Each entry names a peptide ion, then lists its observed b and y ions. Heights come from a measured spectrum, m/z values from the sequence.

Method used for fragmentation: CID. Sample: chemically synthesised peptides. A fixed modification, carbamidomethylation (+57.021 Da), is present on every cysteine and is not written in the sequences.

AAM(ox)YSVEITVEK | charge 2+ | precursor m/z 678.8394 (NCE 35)
607.802,1.00 y10++
1067.562,0.60 y9
904.499,0.59 y8
718.398,0.45 y6
476.271,0.42 y4
817.467,0.39 y7
881.407,0.21 b8
540.212,0.17 b5
589.356,0.16 y5
290.117,0.15 b3
375.224,0.12 y3
643.321,0.11 y11++
453.180,0.10 b4
639.281,0.10 b6
768.323,0.10 b7
982.455,0.09 b9
276.155,0.07 y2
1210.566,0.04 b11
1214.597,0.03 y10
1081.523,0.02 b10

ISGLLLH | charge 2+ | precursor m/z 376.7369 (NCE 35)
552.350,1.00 y5
639.382,0.49 y6
201.123,0.44 b2
156.077,0.06 y1
382.245,0.05 y3
269.161,0.04 y2
371.229,0.04 b4
484.313,0.04 b5
495.329,0.03 y4
258.145,0.02 b3
320.195,0.02 y6++
597.397,0.02 b6
276.679,0.01 y5++

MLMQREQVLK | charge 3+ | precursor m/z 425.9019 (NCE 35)
516.287,1.00 y8++
572.829,0.34 y9++
245.132,0.08 b2
450.767,0.04 y7++
386.737,0.01 y6++

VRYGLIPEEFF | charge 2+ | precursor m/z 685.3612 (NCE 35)
702.430,1.00 b6
668.293,0.75 y5
602.822,0.18 b10++
1057.568,0.14 b9
589.346,0.12 b5
313.155,0.07 y2
781.377,0.05 y6
529.287,0.04 b9++
928.525,0.03 b8
1114.546,0.02 y9
1204.636,0.02 b10

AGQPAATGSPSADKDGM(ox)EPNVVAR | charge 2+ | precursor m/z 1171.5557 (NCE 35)
1043.497,1.00 y21++
988.488,0.76 y9
1354.623,0.64 b15
655.389,0.56 y6
1601.759,0.44 y15
1231.610,0.40 y11
925.437,0.28 b11
1103.515,0.20 y10
1688.791,0.20 y16
741.353,0.16 b9
1111.501,0.16 b13
1745.812,0.16 y17
959.452,0.12 y19++
1687.723,0.12 b18
784.431,0.08 y7
923.934,0.08 y18++
1107.526,0.08 y22++
1346.637,0.08 y12
1417.674,0.08 y13
1846.860,0.08 y18
496.251,0.04 b6
597.299,0.04 b7
873.410,0.04 y17++
1239.596,0.04 b14

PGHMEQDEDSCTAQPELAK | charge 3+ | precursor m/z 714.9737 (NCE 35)
557.329,1.00 y5
793.796,0.85 b14++
685.388,0.54 y6
756.425,0.43 y7
857.473,0.42 y8
795.309,0.30 b7
563.709,0.20 b10++
694.248,0.20 b12++
963.386,0.20 b17++
998.904,0.20 b18++
520.193,0.18 b9++
643.724,0.18 b11++
680.282,0.18 b6
1039.379,0.14 b9
552.224,0.11 b5
509.255,0.10 y9++
729.767,0.09 b13++
1017.503,0.09 y9
1126.411,0.09 b10
796.349,0.08 y14++
906.844,0.08 b16++
1104.535,0.08 y10
398.158,0.06 b7++
924.352,0.06 b8
423.181,0.05 b4
429.240,0.05 y8++
331.234,0.04 y3
340.645,0.04 b6++
462.679,0.04 b8++
610.285,0.04 y11++
1286.441,0.04 b11
218.150,0.03 y2
378.716,0.03 y7++
674.806,0.03 y12++
842.322,0.03 b15++
860.870,0.03 y15++
926.390,0.03 y16++
1219.562,0.03 y11
292.140,0.01 b3
343.198,0.01 y6++
460.277,0.01 y4
1586.585,0.01 b14

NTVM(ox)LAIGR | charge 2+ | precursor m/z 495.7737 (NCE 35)
676.381,1.00 y6
775.449,0.63 y7
232.140,0.54 y2
345.224,0.49 y3
388.228,0.38 y7++
416.262,0.37 y4
216.098,0.31 b2
759.407,0.31 b7
529.346,0.29 y5
315.166,0.22 b3
646.323,0.22 b6
462.202,0.18 b4
438.752,0.17 y8++
575.286,0.12 b5
175.119,0.06 y1
816.428,0.03 b8
338.694,0.02 y6++

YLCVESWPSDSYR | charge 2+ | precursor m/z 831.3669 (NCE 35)
724.326,1.00 y6
910.405,0.29 y7
997.437,0.28 y8
1126.480,0.26 y9
938.408,0.23 b7
693.293,0.15 y11++
1225.548,0.12 y10
437.185,0.09 b3
665.296,0.08 b5
752.328,0.08 b6
1385.579,0.05 y11
425.214,0.04 y3
536.254,0.04 b4
627.273,0.04 y5
540.241,0.02 y4
1237.519,0.02 b10
277.155,0.01 b2
1035.460,0.01 b8
1487.615,0.01 b12